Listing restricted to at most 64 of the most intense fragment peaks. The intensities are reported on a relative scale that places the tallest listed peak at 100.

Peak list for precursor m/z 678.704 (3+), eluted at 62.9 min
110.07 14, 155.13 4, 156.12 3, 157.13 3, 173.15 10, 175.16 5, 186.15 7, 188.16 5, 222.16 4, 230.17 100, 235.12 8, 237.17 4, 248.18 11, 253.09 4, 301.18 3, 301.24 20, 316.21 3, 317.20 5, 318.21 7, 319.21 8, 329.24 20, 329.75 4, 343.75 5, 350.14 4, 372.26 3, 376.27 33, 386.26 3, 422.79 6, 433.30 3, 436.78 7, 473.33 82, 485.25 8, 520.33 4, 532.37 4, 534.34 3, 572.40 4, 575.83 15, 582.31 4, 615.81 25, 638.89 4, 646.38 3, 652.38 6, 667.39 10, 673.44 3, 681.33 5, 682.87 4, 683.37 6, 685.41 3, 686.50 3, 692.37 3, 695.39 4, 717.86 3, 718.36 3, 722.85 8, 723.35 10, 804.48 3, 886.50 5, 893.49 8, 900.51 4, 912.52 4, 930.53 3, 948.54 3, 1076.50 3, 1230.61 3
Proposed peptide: [TMT6plex]-VK[TMT6plex]GEY[Phospho]DMTVPK[TMT6plex] [0.99]
Matched intensity: 58%
Protein match: Neuroblast differentiation-associated protein AHNAK (AHNAK, Q09666)
Location: 960-970
Observed mass: 2033.090 Da
Annotated peaks:
intact tag: 230.17
y2++: 237.17
a1+: 301.24
b1+: 329.24
b2++: 343.75
b3++: 372.26
y1+: 376.27
b4++: 436.78
y2+: 473.33
y3+: 572.40
b6++: 615.81
y4+: 673.44
b7++: 681.33
b2+: 686.50
b8-H2O++: 722.85
b8-H2O++ isotope: 723.35
y5+: 804.48
b6+: 1230.61

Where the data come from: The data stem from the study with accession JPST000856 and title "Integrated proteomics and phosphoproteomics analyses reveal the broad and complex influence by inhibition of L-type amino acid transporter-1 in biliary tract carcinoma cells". Organism of origin: Homo sapiens. Cleaved with trypsin. For these measurements the instrument was Q Exactive.